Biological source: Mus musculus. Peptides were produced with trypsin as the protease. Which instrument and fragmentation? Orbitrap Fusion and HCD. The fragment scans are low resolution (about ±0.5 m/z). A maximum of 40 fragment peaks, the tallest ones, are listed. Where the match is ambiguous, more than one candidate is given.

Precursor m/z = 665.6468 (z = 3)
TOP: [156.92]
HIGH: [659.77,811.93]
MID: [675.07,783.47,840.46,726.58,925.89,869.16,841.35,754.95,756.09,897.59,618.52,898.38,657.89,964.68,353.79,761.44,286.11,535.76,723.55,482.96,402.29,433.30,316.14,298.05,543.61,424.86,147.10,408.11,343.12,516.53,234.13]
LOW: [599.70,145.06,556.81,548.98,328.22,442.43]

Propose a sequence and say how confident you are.
SGGGGGGGGCGGGGGVSSLRISSSK
Match confidence: 0.99

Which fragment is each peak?
mz,ion
147.10,y1
234.13,y2
408.11,y4
964.68,y9
482.96,y9++
675.07,y15++
726.58,y16++
754.95,y17++
783.47,y18++
811.93,y19++
840.46,y20++
869.16,y21++
897.59,y22++
925.89,y23++
145.06,b2
316.14,b5
761.44,b12
298.05,b5-H2O